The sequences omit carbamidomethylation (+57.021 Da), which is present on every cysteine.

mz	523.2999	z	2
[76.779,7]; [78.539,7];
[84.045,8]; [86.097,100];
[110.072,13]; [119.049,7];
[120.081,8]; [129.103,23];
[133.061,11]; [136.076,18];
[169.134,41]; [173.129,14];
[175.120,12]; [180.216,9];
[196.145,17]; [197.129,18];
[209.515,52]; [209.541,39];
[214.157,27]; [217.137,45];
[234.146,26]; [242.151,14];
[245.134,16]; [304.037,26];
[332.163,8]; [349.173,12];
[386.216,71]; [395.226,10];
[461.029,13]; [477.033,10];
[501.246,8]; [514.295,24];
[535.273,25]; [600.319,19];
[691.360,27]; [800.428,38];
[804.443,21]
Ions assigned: 234.146 = y2, 349.173 = y3, 535.273 = y5, 691.360 = y7, 804.443 = y8, 242.151 = b2, 129.103 = y1-H2O, 395.226 = b4-NH3, 214.157 = a2, 514.295 = precursor-H2O++, 84.045 = Q-NH3 immonium, 86.097 = L/I immonium
Best hit: QLLGVSVDSK (99%)
Molecular formula: C45H80N12O16; Monoisotopic mass: 1044.5815 Da; Precursor mass error: +3.6 ppm; Explained intensity: 37%; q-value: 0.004; From protein: Alkyl hydroperoxide reductase/ Thiol specific antioxidant/ Mal allergen, putative (TGME49_217890, A0A125YNG8); Position in protein: 71-80; Observed mass: 1044.585 Da

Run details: Sampled organism(s): Toxoplasma gondii. The study characterizes a predicted protein phosphatase 2A complex (PP2A-2) and Daughter Cell Scaffold proteins needed for cytokinetic abscission in Toxoplasma gondii tachyzoites. Co-immunoprecipitation of epitope-tagged PP2A-A2 (myc) and PP2A-C2 (Ty) from conditional knockdown strains, with the parental DiCre strain as control, was analysed by mass spectrometry to find interacting partners, in one biological replicate; the soluble input fraction was also analysed. Digested with trypsin. Acquisition was done on Q Exactive HF.